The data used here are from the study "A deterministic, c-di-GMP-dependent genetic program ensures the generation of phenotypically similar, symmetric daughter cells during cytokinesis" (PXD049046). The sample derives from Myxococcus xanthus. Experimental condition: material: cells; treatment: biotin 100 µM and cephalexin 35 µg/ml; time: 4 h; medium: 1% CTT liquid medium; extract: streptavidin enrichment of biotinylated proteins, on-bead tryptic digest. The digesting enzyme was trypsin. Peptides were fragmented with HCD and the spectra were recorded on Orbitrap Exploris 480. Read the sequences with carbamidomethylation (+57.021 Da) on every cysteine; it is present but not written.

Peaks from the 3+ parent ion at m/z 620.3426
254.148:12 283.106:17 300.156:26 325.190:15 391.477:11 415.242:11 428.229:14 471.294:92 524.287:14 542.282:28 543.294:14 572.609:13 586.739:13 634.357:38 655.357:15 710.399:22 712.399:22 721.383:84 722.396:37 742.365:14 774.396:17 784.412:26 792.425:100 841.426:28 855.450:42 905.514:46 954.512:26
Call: IELGEIEAVLASYPGVAK
Posterior probability: 0.99
Modified residues: none | Chemical formula: C85H139N19O27 | Error: -1.5 ppm | Share of listed intensity explained: 67% | Bond coverage: 9 of 17 | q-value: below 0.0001 | Stretches of unproven order: I1-E5, P14-K18
Peak assignments:
  471.29 y5
  634.36 y6
  721.38 y7
  792.43 y8
  905.51 y9
  542.28 b5
  655.36 b6
  784.41 b7
  855.45 b8
  954.51 b9
  254.15 int PGV
  300.16 int ELG